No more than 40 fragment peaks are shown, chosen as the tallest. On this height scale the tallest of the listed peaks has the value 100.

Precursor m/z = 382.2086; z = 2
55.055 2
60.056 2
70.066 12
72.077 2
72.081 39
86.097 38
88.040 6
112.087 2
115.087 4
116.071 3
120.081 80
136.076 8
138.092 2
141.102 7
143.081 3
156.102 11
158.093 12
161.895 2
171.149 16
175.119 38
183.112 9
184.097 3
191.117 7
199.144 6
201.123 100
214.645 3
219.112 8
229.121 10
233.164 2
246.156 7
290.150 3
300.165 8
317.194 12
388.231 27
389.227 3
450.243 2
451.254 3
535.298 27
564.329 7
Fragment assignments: 86.097 = imm(L/I), 88.040 = a1, 112.087 = imm(R-NH3), 115.087 = int AA-CO, 120.081 = imm(F), 143.081 = int AA, 158.093 = y1-NH3, 175.119 = y1, 191.117 = int FA-CO, 201.123 = a2, 219.112 = int FA, 229.121 = b2, 246.156 = y2, 290.150 = int FAA, 300.165 = y3-NH3, 317.194 = y3, 388.231 = y4, 535.298 = y5
Shortlist:
1) DLFAAAR (very strong)
Modifications: none
Molecular formula: C34H54N10O10
Mass error: +0.3 ppm
Matched intensity: 73%
Backbone bonds with an ion: 5 of 6
Observed mass: 762.403 Da

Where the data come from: Taxon: Microbacterium sp. LEw-1055. Sample details: strain: Viu22. enzyme=trypsin. The experiment used Q Exactive HF as its mass spectrometer.